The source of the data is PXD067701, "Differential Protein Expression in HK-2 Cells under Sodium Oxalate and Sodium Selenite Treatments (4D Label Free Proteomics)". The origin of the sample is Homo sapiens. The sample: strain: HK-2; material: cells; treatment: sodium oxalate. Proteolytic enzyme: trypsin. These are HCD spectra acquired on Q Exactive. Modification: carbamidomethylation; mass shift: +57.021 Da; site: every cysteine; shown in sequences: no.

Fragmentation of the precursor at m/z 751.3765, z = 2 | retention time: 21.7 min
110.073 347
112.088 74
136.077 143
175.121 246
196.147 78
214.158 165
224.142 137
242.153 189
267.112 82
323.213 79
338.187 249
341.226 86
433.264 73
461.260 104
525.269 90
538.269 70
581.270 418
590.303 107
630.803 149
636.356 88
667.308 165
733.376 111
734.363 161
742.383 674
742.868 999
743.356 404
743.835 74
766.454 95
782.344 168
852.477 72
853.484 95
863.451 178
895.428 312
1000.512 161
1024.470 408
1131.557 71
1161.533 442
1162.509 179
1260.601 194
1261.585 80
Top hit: QLVHELDEAEYR
Certainty: very high, 99%
Modifications: none | Chemical formula: C65H100N18O23 | Calculated mass: 1500.7209 Da | Bond coverage: 9 of 11 | Observed mass: 1500.738 Da
Peaks accounted for:
mz,ion
110.073,immonium H
112.088,immonium R-NH3
136.077,immonium Y
175.121,y1
214.158,a2
224.142,b2-H2O
242.153,b2
267.112,int(HE)
323.213,b3-H2O
338.187,y2
341.226,b3
461.260,b4-NH3
538.269,y4
581.270,y9++
590.303,b5-NH3
630.803,y10++
667.308,y5
742.868,precursor-NH3++
782.344,y6
895.428,y7
1024.470,y8
1161.533,y9
1260.601,y10